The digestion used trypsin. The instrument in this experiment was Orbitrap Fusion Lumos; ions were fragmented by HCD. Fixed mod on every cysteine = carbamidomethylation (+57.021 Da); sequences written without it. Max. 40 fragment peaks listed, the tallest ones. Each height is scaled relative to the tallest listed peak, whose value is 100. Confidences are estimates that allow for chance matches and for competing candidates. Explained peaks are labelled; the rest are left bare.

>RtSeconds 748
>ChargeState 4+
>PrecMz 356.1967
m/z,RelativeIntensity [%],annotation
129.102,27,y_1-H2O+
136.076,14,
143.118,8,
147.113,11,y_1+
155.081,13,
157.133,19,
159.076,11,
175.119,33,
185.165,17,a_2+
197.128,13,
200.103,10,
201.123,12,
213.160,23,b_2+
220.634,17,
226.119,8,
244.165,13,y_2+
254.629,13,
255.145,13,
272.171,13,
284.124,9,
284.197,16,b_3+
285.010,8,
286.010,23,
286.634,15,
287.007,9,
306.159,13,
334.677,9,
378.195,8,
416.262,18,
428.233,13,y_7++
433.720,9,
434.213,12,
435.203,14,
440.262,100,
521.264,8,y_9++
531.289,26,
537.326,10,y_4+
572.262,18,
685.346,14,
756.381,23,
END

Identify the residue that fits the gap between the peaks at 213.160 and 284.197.
The separation is 71.037, consistent with alanine (A) at residue mass 71.037.

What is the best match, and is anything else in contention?
VLAPGEFGNHRPK, 0.99

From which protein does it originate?
BMP-2-inducible protein kinase (BMP2K, Q9NSY1), residues 398 to 410.

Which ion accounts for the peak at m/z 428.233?
The peak at m/z 428.233 is y_7++: the last 7 residues (FGNHRPK), charge 2+.

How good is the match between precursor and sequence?
Calculation gives m/z 356.1967, hence an error of +0.1 ppm.

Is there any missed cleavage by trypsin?
No.